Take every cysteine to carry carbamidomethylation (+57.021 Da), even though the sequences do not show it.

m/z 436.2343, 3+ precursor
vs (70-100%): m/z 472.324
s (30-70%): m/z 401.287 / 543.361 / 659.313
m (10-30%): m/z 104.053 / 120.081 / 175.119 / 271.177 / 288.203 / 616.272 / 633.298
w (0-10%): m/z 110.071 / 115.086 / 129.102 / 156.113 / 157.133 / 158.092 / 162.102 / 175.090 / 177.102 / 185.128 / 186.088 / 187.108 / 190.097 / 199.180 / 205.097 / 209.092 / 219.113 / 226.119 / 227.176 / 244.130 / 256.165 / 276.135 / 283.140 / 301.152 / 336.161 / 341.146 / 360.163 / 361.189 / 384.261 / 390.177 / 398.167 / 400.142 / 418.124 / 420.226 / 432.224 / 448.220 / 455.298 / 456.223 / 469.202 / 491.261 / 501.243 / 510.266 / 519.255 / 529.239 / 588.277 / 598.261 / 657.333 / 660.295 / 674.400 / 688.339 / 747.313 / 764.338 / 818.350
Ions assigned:
104.053,immonium M
120.081,immonium F
157.133,AL-CO internal
158.092,y(1)-NH3
175.119,y(1)
177.102,GF-CO internal
185.128,AL internal
186.088,AN internal
199.180,LI-CO internal
205.097,GF internal
219.113,FA internal
226.119,b(2)-H2O
227.176,LI internal
244.130,b(2)
256.165,AAL internal
271.177,y(2)-NH3
276.135,GFA internal
283.140,b(3)-H2O
288.203,y(2)
301.152,b(3)
384.261,y(3)-NH3
390.177,GFAN internal
401.287,y(3)
420.226,a(4)
448.220,b(4)
455.298,y(4)-NH3
472.324,y(4)
491.261,a(5)
501.243,b(5)-H2O
519.255,b(5)
543.361,y(5)
616.272,b(6)-NH3
633.298,b(6)
674.400,y(6)
747.313,b(7)-NH3
764.338,b(7)
818.350,b(8)-NH3
Call: DKGFANMAALIR
Confidence: 98%
PTMs: none
Molecular formula: C57H95N17O16S
Precursor mass error: -4.0 ppm
Bonds covered: 10 of 11
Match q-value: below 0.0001
Protein match: Kinesin heavy chain, putative (TGME49_273560, A0A125YU28)
Organism: Toxoplasma gondii
Observed mass: 1305.681 Da
Order not fixed by the main ion series: D1-K2

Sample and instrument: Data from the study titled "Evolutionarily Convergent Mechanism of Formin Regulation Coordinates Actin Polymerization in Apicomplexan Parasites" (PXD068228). Sample source (organism): Toxoplasma gondii ME49. Experimental condition: strain: ME49; extract: in-gel tryptic digest. The digestion used trypsin. Run on Orbitrap Eclipse.